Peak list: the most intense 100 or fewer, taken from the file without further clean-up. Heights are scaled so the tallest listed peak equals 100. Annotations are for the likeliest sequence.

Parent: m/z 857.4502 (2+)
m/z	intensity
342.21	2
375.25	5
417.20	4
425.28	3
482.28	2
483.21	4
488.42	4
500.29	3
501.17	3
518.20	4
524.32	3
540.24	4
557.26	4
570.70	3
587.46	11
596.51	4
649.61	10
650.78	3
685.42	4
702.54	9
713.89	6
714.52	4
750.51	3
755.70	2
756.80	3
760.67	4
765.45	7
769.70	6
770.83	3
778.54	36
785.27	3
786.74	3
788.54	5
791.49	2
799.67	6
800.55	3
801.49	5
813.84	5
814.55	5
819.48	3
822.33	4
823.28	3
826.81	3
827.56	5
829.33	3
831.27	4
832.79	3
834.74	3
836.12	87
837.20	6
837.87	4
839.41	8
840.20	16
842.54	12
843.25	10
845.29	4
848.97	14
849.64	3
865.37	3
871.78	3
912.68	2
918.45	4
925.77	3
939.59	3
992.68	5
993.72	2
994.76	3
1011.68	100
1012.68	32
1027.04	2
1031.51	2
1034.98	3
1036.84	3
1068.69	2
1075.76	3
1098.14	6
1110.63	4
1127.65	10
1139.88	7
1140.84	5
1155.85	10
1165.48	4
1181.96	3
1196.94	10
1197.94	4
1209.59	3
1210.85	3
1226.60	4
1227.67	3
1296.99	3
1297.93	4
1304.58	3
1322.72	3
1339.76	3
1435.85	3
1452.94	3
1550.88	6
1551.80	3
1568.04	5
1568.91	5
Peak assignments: 375.25 y3 +LDK; 488.42 y4 +I; 587.46 y5 +V; 702.54 y6 +D; 1011.68 y9 +PLV; 1139.88 y10 +K; 1196.94 y11 +G; 1297.93 y12 +T; 649.61 y12^2+; 778.54 y14^2+ +EE; 417.20 b3 +[+43.0058]-DEE; 518.20 b4 +T; 1127.65 b10; 1226.60 b11 +V; 1339.76 b12 +I; 1452.94 b13 +L; 1568.04 b14 +D; 500.29 b4-18; 557.26 b5-18; 1110.63 b10-17; 1209.59 b11-17; 1322.72 b12-17; 1435.85 b13-17; 1550.88 b14-17; 1140.84 y10 isotope; 1197.94 y11 isotope; 1227.67 b11 isotope; 1551.80 b14-17 isotope; 1568.91 b14 isotope
Assignment: [+43.0058]-DEETGKPLVDVILDK (85%); else something else (15%)
Precursor error: +1.5 ppm
Intensity explained: 40%
Backbone bonds with an ion: 11 of 14
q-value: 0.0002
Taxon: Bacillus subtilis
Precursor neutral mass: 1712.886 Da
Order taken from the database: P7-V9

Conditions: Sample species: Bacillus subtilis subsp. subtilis str. 168. Sample details: strain: 168 trp+; material: cells; extract: Lys-C digest; method: LTQ Orbitrap Elite, CID. Fragmentation technique: CID. MS2 resolution: low (0.5 m/z tolerance).